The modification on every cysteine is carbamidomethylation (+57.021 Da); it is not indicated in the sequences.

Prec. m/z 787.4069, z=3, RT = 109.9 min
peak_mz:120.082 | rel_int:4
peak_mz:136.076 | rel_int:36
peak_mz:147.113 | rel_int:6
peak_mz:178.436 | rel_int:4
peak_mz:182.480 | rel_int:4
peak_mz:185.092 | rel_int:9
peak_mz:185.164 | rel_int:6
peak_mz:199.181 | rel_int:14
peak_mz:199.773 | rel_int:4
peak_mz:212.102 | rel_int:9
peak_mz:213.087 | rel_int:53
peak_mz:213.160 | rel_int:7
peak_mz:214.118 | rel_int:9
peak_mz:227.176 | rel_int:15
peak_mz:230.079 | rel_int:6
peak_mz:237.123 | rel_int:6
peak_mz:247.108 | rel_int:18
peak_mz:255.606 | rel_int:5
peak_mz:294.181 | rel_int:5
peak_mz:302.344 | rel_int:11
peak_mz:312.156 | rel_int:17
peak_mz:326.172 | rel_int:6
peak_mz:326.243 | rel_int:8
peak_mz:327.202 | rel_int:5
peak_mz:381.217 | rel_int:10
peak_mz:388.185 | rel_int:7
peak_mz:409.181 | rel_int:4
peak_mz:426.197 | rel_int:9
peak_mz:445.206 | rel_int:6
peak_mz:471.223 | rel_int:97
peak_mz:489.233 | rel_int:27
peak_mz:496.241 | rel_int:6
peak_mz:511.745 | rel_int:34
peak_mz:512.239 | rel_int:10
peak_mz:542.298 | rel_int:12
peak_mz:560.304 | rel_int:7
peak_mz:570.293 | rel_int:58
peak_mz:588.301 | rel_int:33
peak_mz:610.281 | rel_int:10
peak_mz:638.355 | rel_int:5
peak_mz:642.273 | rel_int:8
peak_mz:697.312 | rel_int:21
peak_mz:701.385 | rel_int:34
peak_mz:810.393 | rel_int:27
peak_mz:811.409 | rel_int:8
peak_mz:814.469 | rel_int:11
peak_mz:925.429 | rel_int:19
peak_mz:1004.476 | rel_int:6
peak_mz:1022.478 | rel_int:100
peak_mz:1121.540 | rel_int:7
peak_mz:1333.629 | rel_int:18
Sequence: [-17.0265]-QLYTVLIVNPDVPDLSNDSFK, 99%
Modified residues: cyclisation to pyroglutamate on the N-terminus
Formula: C108H166N24O35
Mass error: +1.7 ppm
Share of listed intensity explained: 88%
Backbone bonds with an ion: 16 of 20
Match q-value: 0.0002
Protein match: Large ribosomal subunit protein mL38 (MRPL35, Q06678)
Location: 222-242
Taxon: Saccharomyces cerevisiae
Measured neutral mass: 2359.199 Da
Order not fixed by the main ion series: Q1-Y3, V8-N9, P10-D11
Labelled peaks: 1022.478 [y(9)]; 471.223 [b(4)-H2O]; 570.293 [b(5)-H2O]; 213.087 [PD internal]; 136.076 [imm Y]; 511.745 [y(9) 2+]; 701.385 [b(6)]; 588.301 [b(5)]; 489.233 [b(4)]; 810.393 [y(7)]; 697.312 [y(6)]; 925.429 [y(8)]; 1333.629 [y(12)]; 312.156 [PDV internal]; 227.176 [LI internal]; 199.181 [LI-CO internal]; 814.469 [b(7)]; 610.281 [y(5)]; 381.217 [y(3)]; 185.092 [PD-CO internal]; 212.102 [NP internal]; 426.197 [VNPD internal]; 214.118 [VN internal]; 326.243 [VLI internal]; 642.273 [PDLSND internal]; 1121.540 [y(10)]; 560.304 [a(5)]; 213.160 [VL internal]; 388.185 [b(3)]; 496.241 [y(4)]; 1004.476 [y(9)-H2O]; 147.113 [y(1)]; 185.164 [VL-CO internal]; 326.172 [PDL internal]; 327.202 [IVN internal]; 294.181 [y(2)]; 120.082 [imm F]

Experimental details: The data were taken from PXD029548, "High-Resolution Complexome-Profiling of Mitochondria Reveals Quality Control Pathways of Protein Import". The origin of the sample is Saccharomyces cerevisiae. Proteolytic enzyme: trypsin. Acquisition was done on Orbitrap Exploris 480.